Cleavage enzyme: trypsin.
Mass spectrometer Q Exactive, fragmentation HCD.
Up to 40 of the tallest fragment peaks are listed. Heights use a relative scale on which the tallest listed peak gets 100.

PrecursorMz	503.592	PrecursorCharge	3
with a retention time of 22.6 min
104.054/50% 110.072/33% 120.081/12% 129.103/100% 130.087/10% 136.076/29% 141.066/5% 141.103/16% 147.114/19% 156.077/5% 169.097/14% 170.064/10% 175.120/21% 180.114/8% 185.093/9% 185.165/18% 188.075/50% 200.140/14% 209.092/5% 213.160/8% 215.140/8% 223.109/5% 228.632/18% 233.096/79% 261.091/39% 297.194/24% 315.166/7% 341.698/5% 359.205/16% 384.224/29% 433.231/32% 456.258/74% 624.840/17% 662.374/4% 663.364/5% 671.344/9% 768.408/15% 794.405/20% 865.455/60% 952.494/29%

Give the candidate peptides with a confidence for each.
- MEPAKSPPSQPPSR, probability 99%

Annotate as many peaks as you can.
{"immonium M": 104.054, "int PA-28": 141.103, "int PA": 169.097, "y1": 175.120, "int SP": 185.093, "int AK": 200.140, "y4(2+)": 228.632, "a2": 233.096, "b2": 261.091, "int PAK": 297.194, "y3": 359.205, "int PAKS": 384.224, "y8(2+)": 433.231, "y4": 456.258, "y12(2+)": 624.840, "y6": 671.344, "y7": 768.408, "y8": 865.455, "y9": 952.494}

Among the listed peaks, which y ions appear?
y1, y3, y4, y6, y7, y8, y9 and y12.

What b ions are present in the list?
b2.